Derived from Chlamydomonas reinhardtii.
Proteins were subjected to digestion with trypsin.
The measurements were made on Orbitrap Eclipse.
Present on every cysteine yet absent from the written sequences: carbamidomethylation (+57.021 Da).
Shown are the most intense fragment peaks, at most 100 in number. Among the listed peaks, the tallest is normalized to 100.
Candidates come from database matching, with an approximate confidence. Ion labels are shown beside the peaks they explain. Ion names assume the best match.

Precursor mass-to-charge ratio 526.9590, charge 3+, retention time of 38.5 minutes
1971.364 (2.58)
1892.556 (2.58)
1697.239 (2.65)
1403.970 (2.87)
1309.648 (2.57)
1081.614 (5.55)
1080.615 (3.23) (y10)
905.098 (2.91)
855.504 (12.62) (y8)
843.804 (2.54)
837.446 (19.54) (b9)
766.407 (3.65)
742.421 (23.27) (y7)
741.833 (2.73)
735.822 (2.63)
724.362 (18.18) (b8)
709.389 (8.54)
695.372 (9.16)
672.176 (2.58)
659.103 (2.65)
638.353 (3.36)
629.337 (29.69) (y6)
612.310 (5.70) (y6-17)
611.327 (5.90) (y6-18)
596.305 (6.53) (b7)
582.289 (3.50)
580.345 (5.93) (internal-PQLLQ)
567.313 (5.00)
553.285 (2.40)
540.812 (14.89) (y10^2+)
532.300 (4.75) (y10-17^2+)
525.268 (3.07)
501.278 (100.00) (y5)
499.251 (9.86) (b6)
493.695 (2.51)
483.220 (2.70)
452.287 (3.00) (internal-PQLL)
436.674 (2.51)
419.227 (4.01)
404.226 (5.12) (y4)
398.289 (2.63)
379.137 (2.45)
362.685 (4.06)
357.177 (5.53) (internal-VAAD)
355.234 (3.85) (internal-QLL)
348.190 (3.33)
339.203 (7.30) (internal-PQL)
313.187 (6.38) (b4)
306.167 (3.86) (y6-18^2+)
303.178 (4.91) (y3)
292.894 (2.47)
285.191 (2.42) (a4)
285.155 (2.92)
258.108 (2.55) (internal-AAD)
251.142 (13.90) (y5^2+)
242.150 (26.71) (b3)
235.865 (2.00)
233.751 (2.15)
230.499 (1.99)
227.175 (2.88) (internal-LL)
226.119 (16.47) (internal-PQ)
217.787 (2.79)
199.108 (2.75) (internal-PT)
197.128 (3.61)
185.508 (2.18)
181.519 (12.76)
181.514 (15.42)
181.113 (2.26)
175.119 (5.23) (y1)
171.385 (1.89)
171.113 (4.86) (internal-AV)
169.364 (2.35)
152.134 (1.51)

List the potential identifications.
* AAVAADPQLLQPTGAR 99%

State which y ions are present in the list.
y1, y3, y4, y5, y6, y7, y8 and y10.

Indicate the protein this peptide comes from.
Cyclic nucleotide-binding domain-containing protein (CHLRE_12g540050v5, A0A2K3D6Y9), residues 861 to 876.